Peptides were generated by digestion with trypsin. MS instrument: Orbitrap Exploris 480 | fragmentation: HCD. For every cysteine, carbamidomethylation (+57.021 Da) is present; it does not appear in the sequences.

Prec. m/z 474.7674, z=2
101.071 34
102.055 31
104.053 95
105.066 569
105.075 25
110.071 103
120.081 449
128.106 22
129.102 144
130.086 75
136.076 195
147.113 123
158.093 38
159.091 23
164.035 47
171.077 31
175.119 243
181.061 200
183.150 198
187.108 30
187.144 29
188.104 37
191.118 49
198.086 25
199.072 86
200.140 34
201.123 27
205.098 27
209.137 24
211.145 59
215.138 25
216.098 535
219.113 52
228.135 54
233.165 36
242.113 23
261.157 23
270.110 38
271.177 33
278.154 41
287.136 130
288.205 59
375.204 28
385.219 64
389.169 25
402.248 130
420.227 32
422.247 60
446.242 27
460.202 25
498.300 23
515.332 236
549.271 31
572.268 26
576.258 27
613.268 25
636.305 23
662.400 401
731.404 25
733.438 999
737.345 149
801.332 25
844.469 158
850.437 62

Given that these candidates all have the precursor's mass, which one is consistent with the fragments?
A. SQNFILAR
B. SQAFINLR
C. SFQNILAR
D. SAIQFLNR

Option B. b and y ions matched: 3 for A, 8 for B, 1 for C and 2 for D.

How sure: near certain, 99%
Ion assignments: 101.071 -> imm Q, 120.081 -> imm F, 158.093 -> y1-NH3, 175.119 -> y1, 188.104 -> a2, 191.118 -> int. AF-CO, 198.086 -> b2-H2O, 199.072 -> b2-NH3, 200.140 -> int. IN-CO, 216.098 -> b2, 219.113 -> int. AF, 228.135 -> int. IN, 270.110 -> b3-NH3, 271.177 -> y2-NH3, 287.136 -> b3, 288.205 -> y2, 375.204 -> int. FIN, 385.219 -> y3-NH3, 402.248 -> y3, 446.242 -> int. AFIN, 498.300 -> y4-NH3, 515.332 -> y4, 662.400 -> y5, 733.438 -> y6, 844.469 -> y7-NH3